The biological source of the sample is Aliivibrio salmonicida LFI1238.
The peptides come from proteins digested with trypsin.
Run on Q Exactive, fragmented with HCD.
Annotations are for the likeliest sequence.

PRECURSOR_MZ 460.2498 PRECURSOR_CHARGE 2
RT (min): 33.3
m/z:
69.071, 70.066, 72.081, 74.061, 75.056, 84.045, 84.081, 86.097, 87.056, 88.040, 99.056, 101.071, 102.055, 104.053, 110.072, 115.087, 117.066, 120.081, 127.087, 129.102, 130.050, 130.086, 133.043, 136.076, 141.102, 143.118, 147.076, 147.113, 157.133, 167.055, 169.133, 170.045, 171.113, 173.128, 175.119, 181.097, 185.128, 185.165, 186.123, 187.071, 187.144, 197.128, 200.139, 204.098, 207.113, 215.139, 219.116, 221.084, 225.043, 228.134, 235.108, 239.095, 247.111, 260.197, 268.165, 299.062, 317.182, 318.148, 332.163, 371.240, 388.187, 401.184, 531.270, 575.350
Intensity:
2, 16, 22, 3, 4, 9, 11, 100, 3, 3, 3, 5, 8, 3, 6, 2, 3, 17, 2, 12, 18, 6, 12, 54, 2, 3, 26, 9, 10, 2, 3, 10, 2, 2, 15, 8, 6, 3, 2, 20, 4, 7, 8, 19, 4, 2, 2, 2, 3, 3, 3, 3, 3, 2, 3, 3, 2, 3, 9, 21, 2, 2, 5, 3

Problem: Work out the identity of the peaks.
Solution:
72.08 → immonium V
74.06 → immonium T
84.05 → immonium Q-NH3
86.10 → immonium L/I
101.07 → immonium Q
104.05 → immonium M
130.05 → y1-NH3
143.12 → VA-CO internal
147.08 → y1
157.13 → a2
171.11 → VA internal
185.13 → b2
187.07 → y2-NH3
187.14 → TL-CO internal
197.13 → TL-H2O internal
204.10 → y2
215.14 → TL internal
219.12 → M(ox)V-CO internal
247.11 → M(ox)V internal
268.17 → b3-CH4SO
317.18 → y3
318.15 → M(ox)VA internal
332.16 → b3

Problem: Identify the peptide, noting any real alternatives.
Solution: AIM(ox)VATLGQ - 99%

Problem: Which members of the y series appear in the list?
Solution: y1, y2 and y3.

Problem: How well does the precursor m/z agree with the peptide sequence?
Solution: The deviation from the calculated m/z of 460.2495 is +0.6 ppm.

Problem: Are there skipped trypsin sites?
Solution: Zero missed sites.